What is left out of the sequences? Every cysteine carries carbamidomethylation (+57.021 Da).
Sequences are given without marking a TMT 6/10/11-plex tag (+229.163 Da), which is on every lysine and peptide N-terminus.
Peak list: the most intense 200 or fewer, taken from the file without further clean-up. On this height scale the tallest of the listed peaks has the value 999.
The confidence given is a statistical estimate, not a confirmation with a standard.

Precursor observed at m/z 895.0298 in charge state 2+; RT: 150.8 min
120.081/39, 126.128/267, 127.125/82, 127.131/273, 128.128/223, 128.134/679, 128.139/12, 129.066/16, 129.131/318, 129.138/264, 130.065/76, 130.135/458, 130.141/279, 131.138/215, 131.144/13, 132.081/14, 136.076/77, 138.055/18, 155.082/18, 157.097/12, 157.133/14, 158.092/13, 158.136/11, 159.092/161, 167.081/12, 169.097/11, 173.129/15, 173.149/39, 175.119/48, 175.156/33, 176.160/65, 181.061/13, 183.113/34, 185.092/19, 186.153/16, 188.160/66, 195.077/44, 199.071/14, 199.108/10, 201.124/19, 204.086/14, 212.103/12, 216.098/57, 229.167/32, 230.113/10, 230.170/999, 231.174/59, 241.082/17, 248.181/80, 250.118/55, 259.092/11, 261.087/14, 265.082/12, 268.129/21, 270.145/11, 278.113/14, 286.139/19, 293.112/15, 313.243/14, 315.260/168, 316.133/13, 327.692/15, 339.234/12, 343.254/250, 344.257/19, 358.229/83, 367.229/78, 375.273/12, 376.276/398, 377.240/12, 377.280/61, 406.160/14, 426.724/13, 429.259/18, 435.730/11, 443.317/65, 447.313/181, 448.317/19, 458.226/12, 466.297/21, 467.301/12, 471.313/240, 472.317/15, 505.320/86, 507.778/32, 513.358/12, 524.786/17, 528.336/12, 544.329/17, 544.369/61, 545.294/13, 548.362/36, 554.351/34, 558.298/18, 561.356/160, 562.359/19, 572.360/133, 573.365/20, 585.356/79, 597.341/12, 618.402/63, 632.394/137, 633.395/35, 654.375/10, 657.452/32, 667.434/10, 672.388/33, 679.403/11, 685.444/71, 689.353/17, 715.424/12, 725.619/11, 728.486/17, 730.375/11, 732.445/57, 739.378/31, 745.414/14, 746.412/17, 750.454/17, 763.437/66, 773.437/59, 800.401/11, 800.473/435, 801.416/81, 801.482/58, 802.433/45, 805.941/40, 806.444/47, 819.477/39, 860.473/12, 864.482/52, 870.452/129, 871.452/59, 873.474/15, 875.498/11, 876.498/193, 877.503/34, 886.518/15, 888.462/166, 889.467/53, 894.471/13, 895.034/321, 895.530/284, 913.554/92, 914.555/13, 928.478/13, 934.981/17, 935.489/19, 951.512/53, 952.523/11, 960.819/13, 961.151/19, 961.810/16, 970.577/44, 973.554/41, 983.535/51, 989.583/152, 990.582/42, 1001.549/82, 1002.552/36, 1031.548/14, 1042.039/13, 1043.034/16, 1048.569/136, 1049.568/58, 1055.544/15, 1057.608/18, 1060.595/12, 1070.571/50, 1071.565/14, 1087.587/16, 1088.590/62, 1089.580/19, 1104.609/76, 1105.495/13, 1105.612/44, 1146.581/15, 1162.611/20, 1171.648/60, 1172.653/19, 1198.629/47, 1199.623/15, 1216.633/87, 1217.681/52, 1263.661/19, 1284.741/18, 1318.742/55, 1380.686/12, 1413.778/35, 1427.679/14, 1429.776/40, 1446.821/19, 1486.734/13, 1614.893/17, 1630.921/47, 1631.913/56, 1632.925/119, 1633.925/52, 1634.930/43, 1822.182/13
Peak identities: y1 +K = 376.276; y2 +E = 505.320; y3 +L = 618.402; y4 +N = 732.445; y5 +S = 819.477; y6 +G = 876.498; y7 +I = 989.583; y8 +D = 1104.609; y10 +TL = 1318.742; b1 +L = 343.254; b2 +Q = 471.313; b3 +T = 572.360; b4 +L = 685.444; b5 +D = 800.473; b6 +I = 913.554; b7 +G = 970.577; b8 +S = 1057.608; b9 +N = 1171.648; b10 +L = 1284.741; b11 +E = 1413.778; y4-NH3 = 715.424; y8-NH3 = 1087.587; y11-NH3 = 1429.776; b3-H2O = 554.351; b4-H2O = 667.434; a1 = 315.260; a2 = 443.317; a3 = 544.369; a4 = 657.452; prec-NH3^2+ = 886.518; internal-DIG = 286.139; internal-QTLD = 458.226; cleaved tag = 230.170; reporter ion = 126.128; reporter ion = 127.125; reporter ion = 127.131; reporter ion = 128.128; reporter ion = 128.134; reporter ion = 128.139; reporter ion = 129.131; reporter ion = 129.138; reporter ion = 130.135; reporter ion = 130.141; reporter ion = 131.138; reporter ion = 131.144; cleaved tag isotope = 231.174; b1 isotope = 344.257; y1 isotope = 377.280; b2 isotope = 472.317; b3 isotope = 573.365; b5 isotope = 801.482; y6 isotope = 877.503; b6 isotope = 914.555; y7 isotope = 990.582; y8 isotope = 1105.612; b9 isotope = 1172.653
Putative peptide: LQTLDIGSNLEK - 0.99
Mods: only the fixed ones
Chemical formula: C73[13C]8H139N17[15N]2O25
Calculated mass: 1788.0399 Da
Matched intensity: 57%
Measured neutral mass: 1788.045 Da
Residues whose order the peaks leave open: none

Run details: The sample analysed here came from Homo sapiens. Sample conditions: material: lung tissue; clinical group: never-smoker lung adenocarcinoma without EGFR or ALK alteration; extract: tryptic peptides, high-pH reversed-phase fraction, global proteome; fraction: 6. The proteins underwent trypsin digestion. Instrument: Q Exactive; fragmentation: HCD.